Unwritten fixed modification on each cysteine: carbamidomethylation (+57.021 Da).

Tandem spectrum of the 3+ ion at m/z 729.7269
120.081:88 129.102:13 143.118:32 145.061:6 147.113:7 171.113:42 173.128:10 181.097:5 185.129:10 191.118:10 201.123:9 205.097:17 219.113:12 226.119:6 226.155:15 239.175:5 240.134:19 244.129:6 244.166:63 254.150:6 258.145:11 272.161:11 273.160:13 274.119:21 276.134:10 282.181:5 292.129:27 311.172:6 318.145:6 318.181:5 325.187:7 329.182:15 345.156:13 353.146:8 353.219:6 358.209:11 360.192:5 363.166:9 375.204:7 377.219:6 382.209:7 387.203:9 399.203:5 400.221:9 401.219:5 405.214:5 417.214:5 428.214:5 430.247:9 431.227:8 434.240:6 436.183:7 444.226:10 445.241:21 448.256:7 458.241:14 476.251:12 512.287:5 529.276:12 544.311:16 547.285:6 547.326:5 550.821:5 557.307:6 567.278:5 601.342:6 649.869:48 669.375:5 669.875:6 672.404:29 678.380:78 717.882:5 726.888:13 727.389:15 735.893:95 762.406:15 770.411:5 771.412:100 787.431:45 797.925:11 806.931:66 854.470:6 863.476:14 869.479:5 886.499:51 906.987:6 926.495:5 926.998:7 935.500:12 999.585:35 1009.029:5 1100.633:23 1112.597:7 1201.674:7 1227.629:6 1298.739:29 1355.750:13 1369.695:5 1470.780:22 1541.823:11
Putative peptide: VAFGSLAAN[Deamidated]GPTTLVDKVSNPK
How sure: very high, 99%
Competing matches: none close
Theoretical neutral mass: 2186.1583 Da
Error: +0.3 ppm
Cleavages seen: 20 of 21
Taxon: Homo sapiens
Interpreted peaks: 120.081 -> immonium F | 129.102 -> y(1)-H2O | 143.118 -> a(2) | 145.061 -> internal GS | 147.113 -> y(1) | 171.113 -> b(2) | 173.128 -> internal SL-CO | 185.129 -> internal LA | 191.118 -> internal AF-CO | 201.123 -> internal SL | 205.097 -> internal FG | 219.113 -> internal AF | 226.155 -> y(2)-H2O | 240.134 -> internal GSL-H2O | 244.129 -> internal DK | 244.166 -> y(2) | 254.150 -> internal SLA-H2O | 258.145 -> internal GSL | 272.161 -> internal SLA | 274.119 -> internal FGS-H2O | 276.134 -> internal AFG | 292.129 -> internal FGS | 318.181 -> b(3) | 329.182 -> internal GSLA | 358.209 -> y(3) | 363.166 -> internal AFGS | 375.204 -> b(4) | 405.214 -> internal FGSL | 428.214 -> y(4)-NH3 | 444.226 -> b(5)-H2O | 445.241 -> y(4) | 544.311 -> y(5) | 550.821 -> y(10)^2 | 557.307 -> b(6)-H2O | 601.342 -> y(11)^2 | 649.869 -> y(12)^2 | 669.375 -> y(13)-H2O^2 | 669.875 -> y(13)-H2O^2+i | 672.404 -> y(6) | 678.380 -> y(13)^2 | 726.888 -> y(14)-H2O^2 | 727.389 -> y(14)-H2O^2+i | 735.893 -> y(14)^2 | 762.406 -> y(15)-H2O^2 | 770.411 -> y(7)-NH3 | 771.412 -> y(15)^2 | 787.431 -> y(7) | 797.925 -> y(16)-H2O^2 | 806.931 -> y(16)^2 | 854.470 -> y(17)-H2O^2 | 863.476 -> y(17)^2 | 869.479 -> y(8)-NH3 | 886.499 -> y(8) | 906.987 -> y(18)^2 | 926.495 -> y(19)-H2O^2 | 926.998 -> y(19)-H2O^2+i | 935.500 -> y(19)^2 | 999.585 -> y(9) | 1009.029 -> y(20)^2 | 1100.633 -> y(10) | 1201.674 -> y(11) | 1298.739 -> y(12) | 1355.750 -> y(13) | 1470.780 -> y(14) | 1541.823 -> y(15)

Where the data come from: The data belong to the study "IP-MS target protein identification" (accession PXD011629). Sample conditions: material: SDS-PAGE gel band of immunoprecipitate; treatment: immunoprecipitation with monoclonal antibody; extract: antibody pull-down, in-gel digest. Protein digestion was performed with trypsin. Dissociation method: HCD.